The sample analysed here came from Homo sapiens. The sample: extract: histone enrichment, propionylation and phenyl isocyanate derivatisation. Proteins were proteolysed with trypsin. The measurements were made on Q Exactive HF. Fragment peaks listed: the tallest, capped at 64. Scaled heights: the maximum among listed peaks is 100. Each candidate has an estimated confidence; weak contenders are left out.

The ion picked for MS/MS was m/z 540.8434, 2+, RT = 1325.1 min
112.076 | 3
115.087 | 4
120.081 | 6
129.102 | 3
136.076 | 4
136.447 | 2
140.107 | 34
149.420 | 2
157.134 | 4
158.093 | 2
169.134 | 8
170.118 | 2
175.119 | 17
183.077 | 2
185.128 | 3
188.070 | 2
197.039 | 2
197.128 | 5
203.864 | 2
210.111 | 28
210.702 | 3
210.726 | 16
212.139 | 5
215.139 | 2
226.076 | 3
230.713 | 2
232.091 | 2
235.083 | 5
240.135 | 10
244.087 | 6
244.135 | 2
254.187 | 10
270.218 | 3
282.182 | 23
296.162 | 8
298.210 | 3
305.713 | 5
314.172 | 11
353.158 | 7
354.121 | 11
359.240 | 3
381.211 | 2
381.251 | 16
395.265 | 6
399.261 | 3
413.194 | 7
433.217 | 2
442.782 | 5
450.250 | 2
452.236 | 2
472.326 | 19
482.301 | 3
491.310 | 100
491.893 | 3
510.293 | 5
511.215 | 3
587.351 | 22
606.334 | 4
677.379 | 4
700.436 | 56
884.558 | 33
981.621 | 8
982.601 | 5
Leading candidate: VPK[+56.0262]LDLK[+56.0262]R [highly likely, 90%]
Elemental formula: C50H89N13O13
Calculated monoisotopic mass: 1079.6703 Da
Error: +1.8 ppm
Share of listed intensity explained: 59%
Cleavages seen: 7 of 7
Protein match: Secretogranin-1 (CHGB, P05060)
Position in protein: 592-599
Species: Homo sapiens
Neutral mass: 1079.672 Da
Residues whose order the peaks leave open: none
Labelled peaks: y1-NH3 158.09; a2 169.13; y1 175.12; b2 197.13; int. PK[+56.0262]-CO 254.19; int. PK[+56.0262] 282.18; y2 359.24; b3 381.25; int. PK[+56.0262]L 395.27; y6^2 442.78; y3 472.33; y7-H2O^2 482.30; y7^2 491.31; int. PK[+56.0262]LD 510.29; y4 587.35; y5 700.44; y6 884.56; y7 981.62